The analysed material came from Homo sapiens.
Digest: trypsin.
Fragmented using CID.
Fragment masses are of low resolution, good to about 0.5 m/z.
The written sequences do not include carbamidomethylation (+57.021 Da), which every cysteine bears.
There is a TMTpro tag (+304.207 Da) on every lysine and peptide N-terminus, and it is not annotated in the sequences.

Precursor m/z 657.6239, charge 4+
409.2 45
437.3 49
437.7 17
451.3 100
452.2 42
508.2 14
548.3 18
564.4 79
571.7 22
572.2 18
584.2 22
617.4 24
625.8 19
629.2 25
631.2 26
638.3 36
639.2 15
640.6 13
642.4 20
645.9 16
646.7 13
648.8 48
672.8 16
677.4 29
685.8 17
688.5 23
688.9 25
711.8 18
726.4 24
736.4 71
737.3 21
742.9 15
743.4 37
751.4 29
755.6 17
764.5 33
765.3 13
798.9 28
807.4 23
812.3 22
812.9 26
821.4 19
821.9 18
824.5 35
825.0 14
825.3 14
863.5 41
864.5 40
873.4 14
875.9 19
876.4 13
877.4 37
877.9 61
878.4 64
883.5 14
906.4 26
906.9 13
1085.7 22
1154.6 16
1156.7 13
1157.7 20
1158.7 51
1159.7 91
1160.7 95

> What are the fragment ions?
y5++ 437.3; y1 451.3; y1 M+1 452.2; y2 564.4; b3 617.4; y9++ 642.4; b9++ 672.8; y10++ 685.8; y4 736.4; y4 M+1 737.3; y11++ 743.4; b4 764.5; b4 M+1 765.3; y12++ 807.4; b12++ 821.4; y5 873.4; y13++ 875.9; b13++ 878.4

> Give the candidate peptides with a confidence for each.
AIQFLHQDSPSLIHGDIK
Confidence: very strong, 99%
Not ruled out: none

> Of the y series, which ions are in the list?
y1, y2, y4, y5, y9, y10, y11, y12 and y13.

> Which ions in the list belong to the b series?
b3, b4, b9, b12 and b13.

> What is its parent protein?
Interleukin-1 receptor-associated kinase 1 (IRAK1, P51617), residues 325 to 342.